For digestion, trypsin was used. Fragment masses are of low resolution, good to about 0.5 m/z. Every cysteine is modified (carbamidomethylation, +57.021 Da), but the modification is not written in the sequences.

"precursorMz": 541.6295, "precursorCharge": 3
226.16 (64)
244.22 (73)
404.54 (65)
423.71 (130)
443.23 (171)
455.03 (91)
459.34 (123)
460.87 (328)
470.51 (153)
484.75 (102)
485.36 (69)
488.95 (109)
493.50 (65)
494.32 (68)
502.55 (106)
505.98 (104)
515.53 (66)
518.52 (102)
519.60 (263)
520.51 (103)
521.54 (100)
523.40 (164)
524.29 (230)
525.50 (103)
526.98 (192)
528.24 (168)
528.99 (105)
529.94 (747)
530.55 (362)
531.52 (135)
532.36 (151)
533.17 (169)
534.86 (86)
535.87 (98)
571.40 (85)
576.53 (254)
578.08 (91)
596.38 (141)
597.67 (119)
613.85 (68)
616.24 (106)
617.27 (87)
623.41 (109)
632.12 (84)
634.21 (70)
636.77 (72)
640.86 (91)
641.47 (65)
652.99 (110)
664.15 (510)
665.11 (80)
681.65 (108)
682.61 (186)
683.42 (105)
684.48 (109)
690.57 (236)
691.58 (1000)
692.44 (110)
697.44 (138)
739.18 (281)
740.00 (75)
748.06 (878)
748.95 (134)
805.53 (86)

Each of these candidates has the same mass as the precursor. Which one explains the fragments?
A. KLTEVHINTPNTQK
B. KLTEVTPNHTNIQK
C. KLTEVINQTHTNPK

C, that is, KLTEVINQTHTNPK. For the b and y ions, the match counts are 8 for A, 9 for B and 14 for C.

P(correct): 0.99
Interpreted peaks: 244.22 y2, 459.34 y4, 596.38 y5, 697.44 y6, 470.51 y8(2+), 526.98 y9(2+), 576.53 y10(2+), 640.86 y11(2+), 691.58 y12(2+), 748.06 y13(2+), 571.40 b5, 684.48 b6, 690.57 b12(2+), 460.87 b12(3+), 226.16 y2-18, 739.18 b13(2+) or y13-18(2+), 535.87 prec-18(3+)